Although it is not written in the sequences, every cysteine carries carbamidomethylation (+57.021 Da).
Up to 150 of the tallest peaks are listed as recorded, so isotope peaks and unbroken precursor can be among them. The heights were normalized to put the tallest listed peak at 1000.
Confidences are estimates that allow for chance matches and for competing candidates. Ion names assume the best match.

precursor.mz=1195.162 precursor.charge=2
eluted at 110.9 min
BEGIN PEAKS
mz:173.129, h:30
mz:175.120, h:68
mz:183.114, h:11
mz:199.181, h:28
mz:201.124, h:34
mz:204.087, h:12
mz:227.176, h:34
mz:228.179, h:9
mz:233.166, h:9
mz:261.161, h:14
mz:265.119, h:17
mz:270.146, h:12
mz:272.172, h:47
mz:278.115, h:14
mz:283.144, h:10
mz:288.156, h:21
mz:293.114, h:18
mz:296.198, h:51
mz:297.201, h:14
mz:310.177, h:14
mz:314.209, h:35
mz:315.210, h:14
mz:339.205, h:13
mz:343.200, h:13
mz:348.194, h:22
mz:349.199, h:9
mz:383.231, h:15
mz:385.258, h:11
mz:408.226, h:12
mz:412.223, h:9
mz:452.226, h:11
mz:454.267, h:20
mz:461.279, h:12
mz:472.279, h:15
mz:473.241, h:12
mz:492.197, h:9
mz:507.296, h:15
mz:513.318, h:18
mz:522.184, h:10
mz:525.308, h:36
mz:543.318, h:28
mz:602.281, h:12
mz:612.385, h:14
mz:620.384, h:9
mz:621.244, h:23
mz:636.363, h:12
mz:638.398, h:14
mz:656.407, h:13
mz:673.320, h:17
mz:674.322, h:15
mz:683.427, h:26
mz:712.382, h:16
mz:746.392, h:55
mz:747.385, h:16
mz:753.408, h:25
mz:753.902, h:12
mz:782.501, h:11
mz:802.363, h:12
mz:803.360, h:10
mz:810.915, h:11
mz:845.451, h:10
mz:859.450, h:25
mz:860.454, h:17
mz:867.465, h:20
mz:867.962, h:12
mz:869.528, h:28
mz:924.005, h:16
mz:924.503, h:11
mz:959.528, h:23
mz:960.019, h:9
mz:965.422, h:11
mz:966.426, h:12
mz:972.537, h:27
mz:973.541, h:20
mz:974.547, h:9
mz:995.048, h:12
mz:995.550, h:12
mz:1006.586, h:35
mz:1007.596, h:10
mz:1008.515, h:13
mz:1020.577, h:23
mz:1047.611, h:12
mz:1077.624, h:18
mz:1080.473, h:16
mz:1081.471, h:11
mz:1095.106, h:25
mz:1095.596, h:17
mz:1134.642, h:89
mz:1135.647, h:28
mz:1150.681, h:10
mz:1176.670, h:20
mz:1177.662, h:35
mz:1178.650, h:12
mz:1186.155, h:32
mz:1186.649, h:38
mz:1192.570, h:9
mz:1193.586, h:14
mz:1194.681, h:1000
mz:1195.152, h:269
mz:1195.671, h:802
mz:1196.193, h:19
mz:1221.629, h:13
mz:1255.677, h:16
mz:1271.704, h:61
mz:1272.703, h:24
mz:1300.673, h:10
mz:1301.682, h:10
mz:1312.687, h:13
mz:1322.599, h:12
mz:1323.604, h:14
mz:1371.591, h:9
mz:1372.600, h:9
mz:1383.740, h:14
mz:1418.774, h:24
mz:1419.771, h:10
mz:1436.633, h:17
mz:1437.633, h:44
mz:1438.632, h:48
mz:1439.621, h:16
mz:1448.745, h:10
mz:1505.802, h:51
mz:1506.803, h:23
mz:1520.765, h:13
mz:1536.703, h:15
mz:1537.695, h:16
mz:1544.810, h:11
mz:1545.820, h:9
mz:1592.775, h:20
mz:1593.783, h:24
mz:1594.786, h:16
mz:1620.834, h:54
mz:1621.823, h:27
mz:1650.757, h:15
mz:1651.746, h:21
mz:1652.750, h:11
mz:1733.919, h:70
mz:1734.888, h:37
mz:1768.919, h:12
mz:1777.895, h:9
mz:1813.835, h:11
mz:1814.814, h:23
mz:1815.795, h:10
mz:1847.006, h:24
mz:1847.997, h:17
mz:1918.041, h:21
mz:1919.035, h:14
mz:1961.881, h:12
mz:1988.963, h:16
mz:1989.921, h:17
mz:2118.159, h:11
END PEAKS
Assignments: {"175.120": "y1 +R", "272.172": "y2 +P", "385.258": "y3 +I", "513.318": "y4 +Q", "612.385": "y5 +V", "683.427": "y6 +A", "782.501": "y7 +V", "869.528": "y8 +S", "1006.586": "y9 +H", "1077.624": "y10 +A", "1134.642": "y11 +G", "1271.704": "y12 +H", "636.363": "y12++", "1418.774": "y13 +F", "1505.802": "y14 +S", "753.408": "y14++", "1620.834": "y15 +D", "810.915": "y15++", "1733.919": "y16 +L", "867.465": "y16++", "1847.006": "y17 +I", "924.005": "y17++", "1918.041": "y18 +A", "959.528": "y18++", "995.048": "y19++ +A", "1095.106": "y21++ +SL", "201.124": "b2 +SI", "288.156": "b3 +S", "472.279": "b5 +LA", "543.318": "b6 +A", "656.407": "b7 +I", "1255.677": "b12", "1312.687": "b13 +G", "1383.740": "b14 +A", "2118.159": "b21", "183.114": "b2-H2O", "270.146": "b3-H2O", "383.231": "b4-H2O", "454.267": "b5-H2O", "525.308": "b6-H2O", "638.398": "b7-H2O", "173.129": "a2", "1186.155": "p-H2O++", "199.181": "IL-CO internal", "227.176": "IL internal", "296.198": "ISL-H2O internal", "314.209": "ISL internal", "339.205": "QIP internal", "343.200": "SLAA internal", "228.179": "IL internal isotope", "297.201": "ISL-H2O internal isotope", "315.210": "ISL internal isotope", "867.962": "y16++ isotope", "924.503": "y17++ isotope", "995.550": "y19++ isotope", "1007.596": "y9 isotope", "1135.647": "y11 isotope", "1186.649": "p-H2O++ isotope", "1272.703": "y12 isotope", "1419.771": "y13 isotope", "1506.803": "y14 isotope", "1847.997": "y17 isotope", "1919.035": "y18 isotope"}
Candidate: SISLAAILDSFHGAHSVAVQIPR (prob. 90%)
PTMs: none
Elemental formula: C107H173N31O31
Theoretical neutral mass: 2388.2914 Da
Bonds covered: 21 of 22
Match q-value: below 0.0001
Source protein: Serpin-7 (100272173, C0J8F8)
Location: 272-294
Organism: Bombyx mori
Measured neutral mass: 2388.309 Da

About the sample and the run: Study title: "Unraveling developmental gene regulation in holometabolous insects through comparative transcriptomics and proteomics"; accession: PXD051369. Species sampled: Bombyx mori. Sample conditions: material: whole animal; time: pupa, day 3 post-pupation; stage: pupa. Proteolysis: trypsin. Data were collected with HCD fragmentation on Orbitrap Exploris 480.